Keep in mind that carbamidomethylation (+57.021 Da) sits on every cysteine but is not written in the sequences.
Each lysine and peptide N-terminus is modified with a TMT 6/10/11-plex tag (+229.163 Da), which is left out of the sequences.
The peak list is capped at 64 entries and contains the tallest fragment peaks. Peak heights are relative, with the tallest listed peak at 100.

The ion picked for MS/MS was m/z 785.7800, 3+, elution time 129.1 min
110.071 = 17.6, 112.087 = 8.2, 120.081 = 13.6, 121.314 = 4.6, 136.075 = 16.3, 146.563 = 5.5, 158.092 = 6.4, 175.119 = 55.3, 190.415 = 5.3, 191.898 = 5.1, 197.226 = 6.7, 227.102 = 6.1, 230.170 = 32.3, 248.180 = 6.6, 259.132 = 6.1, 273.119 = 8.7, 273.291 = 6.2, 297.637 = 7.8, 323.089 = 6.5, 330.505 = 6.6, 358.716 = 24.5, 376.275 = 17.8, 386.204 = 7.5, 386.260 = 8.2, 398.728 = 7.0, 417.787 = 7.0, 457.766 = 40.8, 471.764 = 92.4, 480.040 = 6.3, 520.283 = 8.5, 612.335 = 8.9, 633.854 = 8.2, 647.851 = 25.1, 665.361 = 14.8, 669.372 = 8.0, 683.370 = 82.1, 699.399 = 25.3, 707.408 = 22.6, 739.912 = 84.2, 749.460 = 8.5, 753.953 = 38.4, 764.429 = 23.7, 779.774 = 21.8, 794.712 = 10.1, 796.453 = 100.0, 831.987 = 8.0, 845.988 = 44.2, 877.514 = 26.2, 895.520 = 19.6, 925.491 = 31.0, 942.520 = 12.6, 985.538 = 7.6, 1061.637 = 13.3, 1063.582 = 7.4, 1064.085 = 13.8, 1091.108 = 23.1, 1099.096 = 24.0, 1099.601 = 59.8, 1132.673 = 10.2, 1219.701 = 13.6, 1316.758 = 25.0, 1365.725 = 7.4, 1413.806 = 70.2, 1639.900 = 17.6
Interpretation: GVSSRPEPPSAAILVVYLDR (prob. 99%)
Elemental formula: C103[13C]4H176N27[15N]O31 | Theoretical neutral mass: 2354.3161 Da | From protein: Extended synaptotagmin 1 (ESYT1, A0ABI7ZPZ3) | Organism: Felis catus
Fragment assignments:
Imm-R-NH3	112.087
Imm-Y	136.075
y_1-NH3	158.092
y_1	175.119
int PE	227.102
tag ion	230.170
y_2-NH3	273.119
b_5++	358.716
y_3-NH3	386.204
b_2	386.260
b_6-NH3++	398.728
b_7++	471.764
b_10++	612.335
b_11++	647.851
y_5	665.361
b_12++	683.370
b_5-NH3	699.399
y_13++	707.408
b_13++	739.912
y_6	764.429
prec-H2O+++	779.774
b_14++	796.453
b_15++	845.988
y_7	877.514
b_16++	895.520
b_7-NH3	925.491
b_7	942.520
y_18++	985.538
y_9	1061.637
b_19++	1091.108
y_10	1132.673
y_11	1219.701
y_12	1316.758
b_12	1365.725
y_13	1413.806
y_15	1639.900

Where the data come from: Organism(s): Felis catus. Experimental condition: material: kidney medulla. The digesting enzyme was trypsin. The data come from Orbitrap Fusion Lumos.